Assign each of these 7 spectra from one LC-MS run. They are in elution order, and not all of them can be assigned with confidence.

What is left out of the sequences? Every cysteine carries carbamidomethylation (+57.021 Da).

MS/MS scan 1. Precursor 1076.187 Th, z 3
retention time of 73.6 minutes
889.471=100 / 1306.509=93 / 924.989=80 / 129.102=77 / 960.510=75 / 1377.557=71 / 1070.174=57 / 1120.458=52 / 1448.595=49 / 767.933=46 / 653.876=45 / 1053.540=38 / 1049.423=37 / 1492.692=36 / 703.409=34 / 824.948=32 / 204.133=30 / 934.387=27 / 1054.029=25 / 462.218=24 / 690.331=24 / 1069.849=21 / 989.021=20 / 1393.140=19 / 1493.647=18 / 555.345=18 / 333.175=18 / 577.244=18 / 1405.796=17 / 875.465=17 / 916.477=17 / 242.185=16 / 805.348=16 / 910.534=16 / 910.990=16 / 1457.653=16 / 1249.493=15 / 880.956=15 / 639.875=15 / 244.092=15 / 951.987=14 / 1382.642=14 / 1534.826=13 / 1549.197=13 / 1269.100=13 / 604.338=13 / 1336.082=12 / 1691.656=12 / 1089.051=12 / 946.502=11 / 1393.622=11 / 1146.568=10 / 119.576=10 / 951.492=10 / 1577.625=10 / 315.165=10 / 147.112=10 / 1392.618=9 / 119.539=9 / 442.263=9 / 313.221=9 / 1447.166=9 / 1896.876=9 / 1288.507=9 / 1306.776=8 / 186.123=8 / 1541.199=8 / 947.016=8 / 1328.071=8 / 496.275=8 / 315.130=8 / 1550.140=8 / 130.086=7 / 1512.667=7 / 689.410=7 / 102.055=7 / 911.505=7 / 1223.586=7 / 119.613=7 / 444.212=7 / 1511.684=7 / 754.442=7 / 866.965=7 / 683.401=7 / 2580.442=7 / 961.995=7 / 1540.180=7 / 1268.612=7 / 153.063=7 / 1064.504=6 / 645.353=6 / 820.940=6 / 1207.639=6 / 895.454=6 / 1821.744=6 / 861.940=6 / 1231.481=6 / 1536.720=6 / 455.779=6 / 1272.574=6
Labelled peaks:
147.112 y1
204.133 y2
333.175 y3
462.218 y4
577.244 y5
690.331 y6
805.348 y7
934.387 y8
1049.423 y9
1120.458 y10
1249.493 y11
1306.509 y12
1377.557 y13
1448.595 y14
1577.625 y15
1691.656 y16
1336.082 y25++
1392.618 y26++
1492.692 y28++
1549.197 y29++
242.185 b2
313.221 b3
442.263 b4
555.345 b5
683.401 b6
754.442 b7
910.534 b8
455.779 b8++
604.338 b11++
653.876 b12++
1405.796 b13
703.409 b13++
1534.826 b14
767.933 b14++
824.948 b15++
889.471 b16++
924.989 b17++
960.510 b18++
989.021 b19++
1053.540 b20++
1089.051 b21++
1146.568 b22++
1268.612 b24++
1382.642 b26++
1447.166 b27++
1511.684 b28++
129.102 y1-H2O
130.086 y1-NH3
186.123 y2-H2O
315.165 y3-H2O
444.212 y4-H2O
1231.481 y11-H2O
1288.507 y12-H2O
645.353 b12-NH3++
880.956 b16-NH3++
916.477 b17-NH3++
951.492 b18-H2O++
951.987 b18-NH3++
1069.849 parent-H2O+++
1070.174 parent-NH3+++
244.092 internal EN
315.130 internal NEA
496.275 internal PEAVV
102.055 imm E
First choice: KLAEIQARPEAVVENEAAGEADEDLDEEGK at M+1 0.99
Bonds covered: 27 of 29
Protein: Eukaryotic translation initiation factor 3 subunit C (AXG93_1247s1120, A0A176WN22)
Position in protein: 447-476

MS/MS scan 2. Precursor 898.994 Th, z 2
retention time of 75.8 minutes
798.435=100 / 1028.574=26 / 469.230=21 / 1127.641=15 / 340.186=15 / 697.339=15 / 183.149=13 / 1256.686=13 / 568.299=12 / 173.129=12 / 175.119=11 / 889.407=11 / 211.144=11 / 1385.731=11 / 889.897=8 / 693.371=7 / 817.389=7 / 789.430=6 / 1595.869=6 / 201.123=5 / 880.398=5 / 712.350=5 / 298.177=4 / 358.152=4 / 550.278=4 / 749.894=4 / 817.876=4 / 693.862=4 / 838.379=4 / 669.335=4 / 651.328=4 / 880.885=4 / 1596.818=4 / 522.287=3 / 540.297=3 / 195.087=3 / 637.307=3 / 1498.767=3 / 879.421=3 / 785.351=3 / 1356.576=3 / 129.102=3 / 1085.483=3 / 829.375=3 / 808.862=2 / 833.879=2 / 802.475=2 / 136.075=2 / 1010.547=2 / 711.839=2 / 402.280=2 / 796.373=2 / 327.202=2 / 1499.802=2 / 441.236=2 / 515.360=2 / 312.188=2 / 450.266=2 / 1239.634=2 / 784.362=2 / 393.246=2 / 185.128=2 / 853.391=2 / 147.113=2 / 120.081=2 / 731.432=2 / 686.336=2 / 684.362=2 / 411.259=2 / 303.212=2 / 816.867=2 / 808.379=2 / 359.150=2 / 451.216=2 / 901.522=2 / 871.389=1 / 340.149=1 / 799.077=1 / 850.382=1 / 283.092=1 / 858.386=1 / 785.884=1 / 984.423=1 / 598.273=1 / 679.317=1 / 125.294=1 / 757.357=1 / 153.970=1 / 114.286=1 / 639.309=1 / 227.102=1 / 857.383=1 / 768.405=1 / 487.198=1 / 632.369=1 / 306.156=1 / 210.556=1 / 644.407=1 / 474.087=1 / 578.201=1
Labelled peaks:
175.119 y1
303.212 y2
402.280 y3
515.360 y4
644.407 y5
731.432 y6
802.475 y7
450.266 y8++
1028.574 y9
1127.641 y10
1256.686 y11
1385.731 y12
693.371 y12++
1595.869 y14
798.435 y14++
201.123 b2
298.177 b3
411.259 b4
540.297 b5
669.335 b6
768.405 b7
1010.547 y9-H2O
1239.634 y11-NH3
684.362 y12-H2O++
789.430 y14-H2O++
393.246 b4-H2O
522.287 b5-H2O
651.328 b6-H2O
173.129 a2
183.149 internal IP-CO
211.144 internal IP
227.102 internal EP
340.186 internal PLE
469.230 internal PLEE
568.299 internal PLEEV
697.339 internal PLEEVE
First choice: SIPLEEVEPASEIVKR at M+1 0.99
Bonds covered: 14 of 15

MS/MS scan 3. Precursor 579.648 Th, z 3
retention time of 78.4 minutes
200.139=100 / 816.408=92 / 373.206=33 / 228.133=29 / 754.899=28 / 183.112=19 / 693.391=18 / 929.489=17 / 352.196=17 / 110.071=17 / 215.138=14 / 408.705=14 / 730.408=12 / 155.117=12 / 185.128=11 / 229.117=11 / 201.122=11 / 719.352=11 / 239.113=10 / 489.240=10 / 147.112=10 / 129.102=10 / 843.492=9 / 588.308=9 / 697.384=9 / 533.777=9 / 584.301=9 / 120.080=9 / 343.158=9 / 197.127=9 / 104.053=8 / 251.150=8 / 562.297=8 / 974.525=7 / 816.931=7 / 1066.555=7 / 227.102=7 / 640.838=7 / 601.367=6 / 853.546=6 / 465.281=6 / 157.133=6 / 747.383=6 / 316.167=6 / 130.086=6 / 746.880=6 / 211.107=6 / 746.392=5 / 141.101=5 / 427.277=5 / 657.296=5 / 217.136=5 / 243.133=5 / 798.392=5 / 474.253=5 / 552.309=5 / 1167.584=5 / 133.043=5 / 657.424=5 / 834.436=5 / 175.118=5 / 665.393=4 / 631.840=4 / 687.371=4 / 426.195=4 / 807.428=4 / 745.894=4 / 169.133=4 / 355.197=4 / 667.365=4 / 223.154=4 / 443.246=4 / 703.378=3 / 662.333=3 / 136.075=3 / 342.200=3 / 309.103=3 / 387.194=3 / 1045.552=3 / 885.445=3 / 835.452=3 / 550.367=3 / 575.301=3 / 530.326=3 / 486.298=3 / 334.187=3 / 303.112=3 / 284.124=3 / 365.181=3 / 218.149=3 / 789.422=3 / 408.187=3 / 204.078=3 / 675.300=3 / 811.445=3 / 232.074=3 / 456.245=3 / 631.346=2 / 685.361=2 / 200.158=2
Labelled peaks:
147.112 y1
373.206 y3
474.253 y4
575.301 y5
662.333 y6
719.352 y7
816.408 y8
408.705 y8++
929.489 y9
1066.555 y10
533.777 y10++
1167.584 y11
584.301 y11++
640.838 y12++
697.384 y13++
754.899 y14++
811.445 y15++
228.133 b2
343.158 b3
456.245 b4
807.428 b7
631.840 b12++
129.102 y1-H2O
130.086 y1-NH3
355.197 y3-H2O
229.117 y4-NH3++
798.392 y8-H2O
745.894 y14-H2O++
746.392 y14-NH3++
211.107 b2-NH3
789.422 b7-H2O
200.139 a2
197.127 internal LT-H2O
215.138 internal LT
223.154 internal HL-CO
227.102 internal PE
239.113 internal TH
251.150 internal HL
334.187 internal LTH-H2O
342.200 internal LDL
352.196 internal LTH
443.246 internal DLLT
465.281 internal LLTH
110.071 imm H
First choice: NLDLLTHLPGSTTPEK at M+1 0.99
Bonds covered: 14 of 15
Protein: 1-phosphatidylinositol-3-phosphate 5-kinase (AXG93_4324s1170, A0A176VZV8)
Position in protein: 1442-1457

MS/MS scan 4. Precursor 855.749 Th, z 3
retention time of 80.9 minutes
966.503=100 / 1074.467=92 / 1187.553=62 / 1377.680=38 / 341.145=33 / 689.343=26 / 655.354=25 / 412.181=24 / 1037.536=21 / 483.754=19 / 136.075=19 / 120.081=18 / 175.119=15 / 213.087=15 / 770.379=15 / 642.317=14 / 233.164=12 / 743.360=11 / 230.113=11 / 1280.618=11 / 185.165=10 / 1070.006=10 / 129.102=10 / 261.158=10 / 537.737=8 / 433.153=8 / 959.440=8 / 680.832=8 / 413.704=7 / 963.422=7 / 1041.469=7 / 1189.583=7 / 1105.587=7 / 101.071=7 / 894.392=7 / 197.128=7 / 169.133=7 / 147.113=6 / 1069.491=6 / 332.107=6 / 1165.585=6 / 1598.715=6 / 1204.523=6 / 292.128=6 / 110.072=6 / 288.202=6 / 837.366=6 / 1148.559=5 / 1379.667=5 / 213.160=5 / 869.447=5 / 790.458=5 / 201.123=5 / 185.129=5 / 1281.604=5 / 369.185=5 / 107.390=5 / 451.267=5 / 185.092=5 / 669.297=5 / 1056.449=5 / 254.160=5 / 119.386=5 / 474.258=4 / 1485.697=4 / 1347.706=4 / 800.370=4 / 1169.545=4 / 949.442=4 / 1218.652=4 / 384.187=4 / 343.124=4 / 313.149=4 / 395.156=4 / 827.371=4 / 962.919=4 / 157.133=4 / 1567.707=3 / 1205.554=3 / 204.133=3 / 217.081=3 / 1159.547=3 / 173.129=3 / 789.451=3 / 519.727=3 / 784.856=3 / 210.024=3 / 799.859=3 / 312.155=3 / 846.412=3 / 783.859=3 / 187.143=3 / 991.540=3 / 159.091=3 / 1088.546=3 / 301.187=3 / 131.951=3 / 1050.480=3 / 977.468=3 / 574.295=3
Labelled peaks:
175.119 y1
288.202 y2
451.267 y3
655.354 y5
770.379 y6
869.447 y7
966.503 y8
483.754 y8++
1037.536 y9
1165.585 y10
1280.618 y11
1377.680 y12
689.343 y12++
254.160 b2
369.185 b3
642.317 b6
743.360 b7
959.440 b9
1074.467 b10
537.737 b10++
1187.553 b11
1598.715 b15
799.859 b15++
1148.559 y10-NH3
574.295 y10-H2O++
680.832 y12-NH3++
313.149 b6-NH3++
413.704 b8-H2O++
1056.449 b10-H2O
1169.545 b11-H2O
1159.547 a11
169.133 internal PV-CO
173.129 internal VT-CO
185.092 internal PD-CO
197.128 internal PV
201.123 internal VT
213.087 internal PD
217.081 internal TD
312.155 internal PVD
332.107 internal TDD
341.145 internal PDQ
412.181 internal PDQA
433.153 internal TTDD
101.071 imm Q
120.081 imm F
136.075 imm Y
First choice: RPDSSVTTDDIPDQAPVDGFYLR at M+1 0.99
Bonds covered: 17 of 22

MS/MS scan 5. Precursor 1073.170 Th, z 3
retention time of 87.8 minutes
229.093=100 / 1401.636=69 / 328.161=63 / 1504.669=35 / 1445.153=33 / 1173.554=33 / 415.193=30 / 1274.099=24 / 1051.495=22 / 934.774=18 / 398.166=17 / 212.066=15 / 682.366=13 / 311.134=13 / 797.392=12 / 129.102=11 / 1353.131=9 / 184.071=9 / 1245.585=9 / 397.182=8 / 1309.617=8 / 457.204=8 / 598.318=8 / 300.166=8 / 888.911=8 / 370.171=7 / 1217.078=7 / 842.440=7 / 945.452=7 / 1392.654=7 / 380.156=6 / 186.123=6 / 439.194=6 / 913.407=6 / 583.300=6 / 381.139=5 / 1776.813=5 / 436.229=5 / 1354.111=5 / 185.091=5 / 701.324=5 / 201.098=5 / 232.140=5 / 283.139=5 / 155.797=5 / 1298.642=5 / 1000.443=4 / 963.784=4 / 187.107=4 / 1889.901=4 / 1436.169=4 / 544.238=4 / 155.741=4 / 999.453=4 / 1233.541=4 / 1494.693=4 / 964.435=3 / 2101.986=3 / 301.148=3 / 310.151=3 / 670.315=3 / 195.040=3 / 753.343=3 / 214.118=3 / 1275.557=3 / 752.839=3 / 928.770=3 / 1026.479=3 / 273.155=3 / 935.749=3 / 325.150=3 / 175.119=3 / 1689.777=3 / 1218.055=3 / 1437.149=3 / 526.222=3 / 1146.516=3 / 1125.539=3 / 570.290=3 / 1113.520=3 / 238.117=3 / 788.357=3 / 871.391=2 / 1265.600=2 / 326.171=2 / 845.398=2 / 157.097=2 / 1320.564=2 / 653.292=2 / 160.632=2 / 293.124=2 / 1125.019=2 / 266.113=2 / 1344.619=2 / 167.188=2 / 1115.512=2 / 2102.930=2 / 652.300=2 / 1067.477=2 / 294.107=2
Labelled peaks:
175.119 y1
232.140 y2
436.229 y4
583.300 y5
682.366 y6
797.392 y7
999.453 y9
1146.516 y10
1233.541 y11
1504.669 y14
752.839 y14++
1689.777 y16
845.398 y16++
1776.813 y17
888.911 y17++
1889.901 y18
945.452 y18++
2101.986 y20
1051.495 y20++
1125.019 y21++
1173.554 y22++
1217.078 y23++
1245.585 y24++
1274.099 y25++
1309.617 y26++
1353.131 y27++
1401.636 y28++
1445.153 y29++
963.784 y29+++
1494.693 y30++
229.093 b2
328.161 b3
415.193 b4
670.315 b7
871.391 b10
1115.512 b12
1344.619 y27-NH3++
1392.654 y28-H2O++
1436.169 y29-H2O++
212.066 b2-NH3
310.151 b3-H2O
311.134 b3-NH3
397.182 b4-H2O
398.166 b4-NH3
652.300 b7-H2O
653.292 b7-NH3
201.098 a2
300.166 a3
157.097 internal SP-CO
185.091 internal SP
186.123 internal GK
187.107 internal VS
214.118 internal NV
273.155 internal SGK
283.139 internal NVS-H2O
301.148 internal NVS
326.171 internal PDI
370.171 internal PSAGG
457.204 internal PSAGGS
570.290 internal PFPDI
598.318 internal PDISGK
753.343 y14++ iso1
First choice: NNVSPSAGGSPFPDISGKPSSSFSDDVFGFGR at M+1 0.99
Bonds covered: 24 of 31

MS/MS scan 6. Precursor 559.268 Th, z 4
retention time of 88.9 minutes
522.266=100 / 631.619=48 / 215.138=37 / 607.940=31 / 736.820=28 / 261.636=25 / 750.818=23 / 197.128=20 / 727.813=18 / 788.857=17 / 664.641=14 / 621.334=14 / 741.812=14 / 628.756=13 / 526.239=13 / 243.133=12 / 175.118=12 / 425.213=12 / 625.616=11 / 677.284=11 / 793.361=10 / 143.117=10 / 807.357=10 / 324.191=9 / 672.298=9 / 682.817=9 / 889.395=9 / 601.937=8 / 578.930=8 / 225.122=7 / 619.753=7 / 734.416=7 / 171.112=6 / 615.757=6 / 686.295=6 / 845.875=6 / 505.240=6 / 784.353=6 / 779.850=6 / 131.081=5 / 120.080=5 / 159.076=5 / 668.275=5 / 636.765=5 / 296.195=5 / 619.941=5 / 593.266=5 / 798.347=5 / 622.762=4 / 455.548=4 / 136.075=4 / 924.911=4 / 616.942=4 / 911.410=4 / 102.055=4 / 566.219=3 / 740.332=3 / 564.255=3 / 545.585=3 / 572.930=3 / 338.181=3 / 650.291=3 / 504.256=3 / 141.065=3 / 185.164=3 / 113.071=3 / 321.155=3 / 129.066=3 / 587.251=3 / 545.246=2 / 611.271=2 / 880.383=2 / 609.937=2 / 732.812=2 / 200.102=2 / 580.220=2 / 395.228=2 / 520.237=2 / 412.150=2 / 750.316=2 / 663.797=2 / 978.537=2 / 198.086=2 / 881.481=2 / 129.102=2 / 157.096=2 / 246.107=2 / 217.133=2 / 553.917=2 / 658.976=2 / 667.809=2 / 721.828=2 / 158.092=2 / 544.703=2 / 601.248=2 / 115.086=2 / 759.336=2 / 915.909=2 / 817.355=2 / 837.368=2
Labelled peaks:
175.118 y1
338.181 y2
425.213 y3
522.266 y4
261.636 y4++
621.334 y5
734.416 y6
881.481 y7
978.537 y8
740.332 y13++
788.857 y14++
911.410 y17++
243.133 b2
158.092 y1-NH3
321.155 y2-NH3
504.256 y4-H2O
505.240 y4-NH3
779.850 y14-H2O++
225.122 b2-H2O
324.191 b3-H2O
395.228 b4-H2O
102.055 a1
215.138 a2
246.107 internal SGT
120.080 imm F
136.075 imm Y
First choice: ELVASGTPDSFGGPFLVPSYR and a calcium ion in place of two protons (+37.947 Da), position not fixed by the fragments 0.90
Protein: 33 kDa subunit of oxygen evolving system of photosystem II (AXG93_4295s1910, A0A176WD99)
Position in protein: 214-234

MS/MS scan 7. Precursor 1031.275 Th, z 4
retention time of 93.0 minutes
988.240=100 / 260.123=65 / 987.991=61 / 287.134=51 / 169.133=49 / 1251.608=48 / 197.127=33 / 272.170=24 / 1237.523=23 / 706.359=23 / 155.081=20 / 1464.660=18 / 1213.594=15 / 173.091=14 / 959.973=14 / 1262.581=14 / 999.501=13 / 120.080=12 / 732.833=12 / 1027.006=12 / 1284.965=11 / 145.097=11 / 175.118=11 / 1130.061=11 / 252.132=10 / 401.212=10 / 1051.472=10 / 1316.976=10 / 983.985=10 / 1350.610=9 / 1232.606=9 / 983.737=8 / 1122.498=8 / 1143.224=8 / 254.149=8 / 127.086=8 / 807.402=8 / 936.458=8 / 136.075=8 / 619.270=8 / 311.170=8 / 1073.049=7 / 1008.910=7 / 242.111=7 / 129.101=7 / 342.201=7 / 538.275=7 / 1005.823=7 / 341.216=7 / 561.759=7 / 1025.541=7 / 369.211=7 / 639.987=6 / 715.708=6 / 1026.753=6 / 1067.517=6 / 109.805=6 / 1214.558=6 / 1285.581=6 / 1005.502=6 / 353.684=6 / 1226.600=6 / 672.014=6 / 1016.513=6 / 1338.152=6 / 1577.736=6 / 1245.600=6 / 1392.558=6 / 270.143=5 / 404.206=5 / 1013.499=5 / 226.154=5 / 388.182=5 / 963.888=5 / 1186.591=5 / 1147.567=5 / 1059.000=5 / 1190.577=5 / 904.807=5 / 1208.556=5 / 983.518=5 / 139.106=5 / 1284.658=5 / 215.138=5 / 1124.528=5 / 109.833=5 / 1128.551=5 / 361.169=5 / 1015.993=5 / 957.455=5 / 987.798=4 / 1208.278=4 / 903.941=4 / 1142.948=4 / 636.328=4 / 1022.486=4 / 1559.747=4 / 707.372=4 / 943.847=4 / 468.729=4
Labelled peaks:
175.118 y1
272.170 y2
401.212 y3
538.275 y4
706.359 y6
353.684 y6++
807.402 y7
404.206 y7++
936.458 y8
468.729 y8++
1051.472 y9
1122.498 y10
561.759 y10++
1237.523 y11
619.270 y11++
1350.610 y12
1464.660 y13
732.833 y13++
1577.736 y14
959.973 y17++
1016.513 y18++
1338.152 y24++
1005.502 y28+++
1067.517 y30+++
1213.594 y34+++
1232.606 y35+++
1251.608 y36+++
1284.658 y37+++
1316.976 y38+++
987.991 y38++++
173.091 b2
270.143 b3
369.211 b4
1559.747 y14-H2O
155.081 b2-H2O
252.132 b3-H2O
1147.567 b13-NH3
145.097 a2
341.216 a4
1026.753 parent-NH3++++
254.149 internal PVG
311.170 internal PVGG
342.201 internal DIL
988.240 y38++++ iso1
1027.006 parent-NH3++++ iso1
First choice: ATPVGGPDILAN(deam)GGPKPETTNTLIDLLNLDADETPAHEPR at M+1 0.80; ATPVGGPDILANGGPKPETTNTLIDLLNLDADETPAHEPR at M+2 0.10
Protein: AP-1 complex subunit gamma (AXG93_684s1310, A0A176W8X5)
Position in protein: 748-787

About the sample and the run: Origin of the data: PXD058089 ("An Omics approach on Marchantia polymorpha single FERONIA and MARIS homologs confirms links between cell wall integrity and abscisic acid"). Species: Marchantia polymorpha. The sample: run type: fraction series; material: thallus with rhizoids; pooled conditions: Tak-1, Tak-2, Mpfer-1, Mpmri-1; extract: strong cation exchange fractionation; fraction: SCX fraction 8. Digestion: trypsin. Fragmentation: HCD; instrument: Q Exactive Plus.